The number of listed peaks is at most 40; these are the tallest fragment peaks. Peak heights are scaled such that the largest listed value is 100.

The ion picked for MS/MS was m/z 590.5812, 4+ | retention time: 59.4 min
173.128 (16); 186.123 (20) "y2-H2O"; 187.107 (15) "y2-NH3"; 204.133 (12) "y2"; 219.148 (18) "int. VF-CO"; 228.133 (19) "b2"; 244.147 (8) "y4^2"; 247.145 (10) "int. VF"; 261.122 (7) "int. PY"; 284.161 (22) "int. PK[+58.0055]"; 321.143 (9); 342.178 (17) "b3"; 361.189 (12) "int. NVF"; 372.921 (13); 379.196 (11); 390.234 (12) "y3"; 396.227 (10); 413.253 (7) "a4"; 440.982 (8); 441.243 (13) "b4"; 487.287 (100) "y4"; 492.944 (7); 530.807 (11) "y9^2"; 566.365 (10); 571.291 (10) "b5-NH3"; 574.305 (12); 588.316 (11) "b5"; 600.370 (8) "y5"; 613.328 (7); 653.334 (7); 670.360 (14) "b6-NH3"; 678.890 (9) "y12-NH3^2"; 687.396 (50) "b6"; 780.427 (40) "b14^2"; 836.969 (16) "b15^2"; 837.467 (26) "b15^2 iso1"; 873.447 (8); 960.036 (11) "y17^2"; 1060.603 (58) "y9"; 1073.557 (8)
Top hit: LNNVFVIGEQGKPYISLPK[+58.0055]GK [leaning, 75%]; else other [doubtful, 25%]
Observed mass: 2358.296 Da

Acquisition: The biological source of the sample is Saccharomyces cerevisiae. Sample details: strain: BY4741; material: cell lysate; genotype: Asc1-3xFLAG tagged; treatment: heat shock 42°C; time: 1 h; medium: YPD; extract: anti-FLAG immunoprecipitation. Digestion enzyme: trypsin. MS/MS acquired on Orbitrap Fusion.